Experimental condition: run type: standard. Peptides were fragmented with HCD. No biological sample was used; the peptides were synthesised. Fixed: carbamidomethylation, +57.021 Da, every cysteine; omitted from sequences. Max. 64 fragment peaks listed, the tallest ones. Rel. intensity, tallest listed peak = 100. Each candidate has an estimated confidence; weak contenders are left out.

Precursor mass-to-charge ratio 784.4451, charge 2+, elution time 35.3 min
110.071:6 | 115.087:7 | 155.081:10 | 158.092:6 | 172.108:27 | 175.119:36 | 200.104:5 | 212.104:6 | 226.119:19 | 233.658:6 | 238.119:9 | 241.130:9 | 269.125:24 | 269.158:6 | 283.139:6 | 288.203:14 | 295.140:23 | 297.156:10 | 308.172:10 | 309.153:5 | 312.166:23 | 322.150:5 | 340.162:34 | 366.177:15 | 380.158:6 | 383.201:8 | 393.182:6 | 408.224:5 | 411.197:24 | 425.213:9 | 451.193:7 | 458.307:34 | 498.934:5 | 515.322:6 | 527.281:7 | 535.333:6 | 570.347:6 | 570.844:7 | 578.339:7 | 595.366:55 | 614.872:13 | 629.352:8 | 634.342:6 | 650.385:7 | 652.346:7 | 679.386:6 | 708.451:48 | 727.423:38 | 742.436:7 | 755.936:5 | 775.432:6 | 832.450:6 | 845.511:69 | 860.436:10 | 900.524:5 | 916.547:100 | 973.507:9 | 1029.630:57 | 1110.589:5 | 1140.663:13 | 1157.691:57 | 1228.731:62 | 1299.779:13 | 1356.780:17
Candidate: GGPGAAQLAHLHGILR
Confidence: 0.99
Also possible: -
Elemental formula: C69H114N24O18; Calculated monoisotopic mass: 1566.8743 Da; Residues the ladder does not order: G13-I14
Ions assigned:
mz,ion
175.119,y1
288.203,y2
458.307,y4
595.366,y5
708.451,y6
845.511,y7
916.547,y8
1029.630,y9
515.322,y9++
1157.691,y10
1228.731,y11
614.872,y11++
1299.779,y12
650.385,y12++
1356.780,y13
727.423,y14++
755.936,y15++
212.104,b3
269.125,b4
340.162,b5
411.197,b6
652.346,b8
860.436,b10
973.507,b11
1110.589,b12
158.092,y1-NH3
578.339,y5-NH3
1140.663,y10-NH3
570.844,y10-NH3++
322.150,b5-H2O
393.182,b6-H2O
241.130,a4
312.166,a5
383.201,a6
775.432,precursor-H2O++
155.081,GP internal
172.108,AQ-CO internal
200.104,AQ internal
226.119,PGA internal
283.139,GPGA internal
297.156,PGAA internal
308.172,LHG internal
425.213,PGAAQ internal
110.071,immonium H